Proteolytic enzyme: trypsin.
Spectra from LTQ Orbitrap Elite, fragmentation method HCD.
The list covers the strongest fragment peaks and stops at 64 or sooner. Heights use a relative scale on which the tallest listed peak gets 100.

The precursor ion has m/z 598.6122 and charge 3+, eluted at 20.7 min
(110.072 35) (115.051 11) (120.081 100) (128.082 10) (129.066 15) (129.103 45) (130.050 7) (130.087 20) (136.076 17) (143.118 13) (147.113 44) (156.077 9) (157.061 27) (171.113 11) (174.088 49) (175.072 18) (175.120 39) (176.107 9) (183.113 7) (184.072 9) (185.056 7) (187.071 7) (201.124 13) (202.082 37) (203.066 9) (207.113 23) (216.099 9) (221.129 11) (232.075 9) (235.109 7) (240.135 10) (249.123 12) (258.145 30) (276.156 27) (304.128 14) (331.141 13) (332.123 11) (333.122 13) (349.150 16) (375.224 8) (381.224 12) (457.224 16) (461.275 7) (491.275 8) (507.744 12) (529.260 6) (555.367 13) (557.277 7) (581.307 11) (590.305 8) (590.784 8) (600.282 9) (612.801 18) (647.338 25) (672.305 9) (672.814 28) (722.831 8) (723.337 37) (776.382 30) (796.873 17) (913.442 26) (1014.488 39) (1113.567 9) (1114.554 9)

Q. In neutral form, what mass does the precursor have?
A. 1792.815 Da, from (m/z − 1.00728) × 3.

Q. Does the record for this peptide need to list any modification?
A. No, nothing to report.

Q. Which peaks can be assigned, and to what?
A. 147.113 y1 +K, 276.156 y2 +E, 375.224 y3 +V, 647.338 y6 +GNT, 776.382 y7 +E, 913.442 y8 +H, 457.224 y8++, 1014.488 y9 +T, 507.744 y9++, 1113.567 y10 +V, 557.277 y10++, 672.814 y12++ +CQ, 723.337 y13++ +T, 796.873 y14++ +F, 202.082 b2 +NS, 349.150 b3 +F, 129.103 y1-H2O, 130.087 y1-NH3, 258.145 y2-H2O, 612.801 y11-NH3++, 184.072 b2-H2O, 185.056 b2-NH3, 331.141 b3-H2O, 332.123 b3-NH3, 174.088 a2, 183.113 int VT-H2O, 187.071 int EG, 201.124 int VT, 207.113 int SF-CO, 216.099 int NT, 221.129 int FT-CO, 232.075 int CQ, 235.109 int SF, 249.123 int FT, 333.122 int TCQ, 110.072 imm. H, 120.081 imm. F

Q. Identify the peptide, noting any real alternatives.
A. NSFTCQVTHEGNTVEK
Confidence: high, 99%